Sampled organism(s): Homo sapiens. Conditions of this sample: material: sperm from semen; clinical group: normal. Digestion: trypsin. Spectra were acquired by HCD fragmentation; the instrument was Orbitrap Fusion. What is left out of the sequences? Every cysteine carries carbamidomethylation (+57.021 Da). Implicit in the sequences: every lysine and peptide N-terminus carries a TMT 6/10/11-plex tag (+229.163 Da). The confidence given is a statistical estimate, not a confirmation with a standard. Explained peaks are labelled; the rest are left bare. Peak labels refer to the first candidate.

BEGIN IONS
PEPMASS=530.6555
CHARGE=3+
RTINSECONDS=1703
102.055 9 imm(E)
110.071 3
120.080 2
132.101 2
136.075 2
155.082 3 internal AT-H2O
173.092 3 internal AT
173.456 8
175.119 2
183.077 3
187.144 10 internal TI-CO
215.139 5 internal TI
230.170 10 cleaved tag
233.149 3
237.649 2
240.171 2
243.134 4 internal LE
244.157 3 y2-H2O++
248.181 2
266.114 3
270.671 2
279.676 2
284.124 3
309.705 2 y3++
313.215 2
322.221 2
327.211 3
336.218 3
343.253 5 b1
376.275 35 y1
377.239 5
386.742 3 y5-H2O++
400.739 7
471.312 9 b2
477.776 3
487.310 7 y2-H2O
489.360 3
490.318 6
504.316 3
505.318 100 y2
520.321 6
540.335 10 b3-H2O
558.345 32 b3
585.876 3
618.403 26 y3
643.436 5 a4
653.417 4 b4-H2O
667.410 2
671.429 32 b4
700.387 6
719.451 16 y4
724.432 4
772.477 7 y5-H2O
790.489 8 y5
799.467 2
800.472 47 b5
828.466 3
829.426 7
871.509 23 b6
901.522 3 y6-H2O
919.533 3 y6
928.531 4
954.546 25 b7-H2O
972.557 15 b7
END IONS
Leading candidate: IQSLEATIEK
Match probability: 0.99
Other contenders: -
Chemical formula: C65[13C]8H126N14[15N]2O22 | Precursor mass error: +0.3 ppm | Intensity explained: 80% | Taxon: Homo sapiens | Residues whose order the peaks leave open: none